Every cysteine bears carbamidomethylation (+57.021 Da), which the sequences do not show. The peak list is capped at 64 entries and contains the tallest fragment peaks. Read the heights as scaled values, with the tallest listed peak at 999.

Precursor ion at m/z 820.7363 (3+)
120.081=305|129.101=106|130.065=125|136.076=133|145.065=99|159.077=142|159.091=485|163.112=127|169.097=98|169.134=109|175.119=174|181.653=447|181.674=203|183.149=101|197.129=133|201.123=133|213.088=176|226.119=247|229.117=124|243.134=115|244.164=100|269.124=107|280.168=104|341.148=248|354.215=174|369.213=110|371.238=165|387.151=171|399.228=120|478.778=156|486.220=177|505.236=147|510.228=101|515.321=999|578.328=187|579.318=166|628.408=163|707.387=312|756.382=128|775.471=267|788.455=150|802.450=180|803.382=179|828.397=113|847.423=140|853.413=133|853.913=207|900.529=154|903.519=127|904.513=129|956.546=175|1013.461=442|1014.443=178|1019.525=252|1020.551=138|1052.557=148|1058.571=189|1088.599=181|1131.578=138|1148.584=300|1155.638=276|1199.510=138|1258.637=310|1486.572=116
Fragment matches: 515.321 = y(5) | 628.408 = y(6) +I | 775.471 = y(7) +F | 904.513 = y(8) +E | 1019.525 = y(9) +D | 1148.584 = y(10) +E | 387.151 = b(4) | 486.220 = b(5) +V | 1013.461 = b(10) | 129.101 = y(1)-H2O | 201.123 = y(2)-NH3 | 1131.578 = y(10)-NH3 | 159.077 = a(2) | 369.213 = int(PTVA) | 120.081 = Imm-F | 159.091 = Imm-W
Candidate: N(+0.98)AAEVVNDQAWIEDEFIPTVAK (confidence 85%); other (confidence 15%)
Modifications: deamidation on N1
Chemical formula: C110H166N26O38
Calculated mass: 2459.1856 Da
Matched intensity: 35%
Backbone bonds with an ion: 9 of 21
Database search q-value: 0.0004
Protein match: Malate dehydrogenase (mdh, P9WK13)
Protein positions: 205-226
Observed mass: 2459.187 Da

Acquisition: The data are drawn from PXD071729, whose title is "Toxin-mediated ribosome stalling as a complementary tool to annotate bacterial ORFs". Sample species: Mycobacterium tuberculosis H37Rv. Digestion was done with trypsin. Acquisition was done on Orbitrap Eclipse.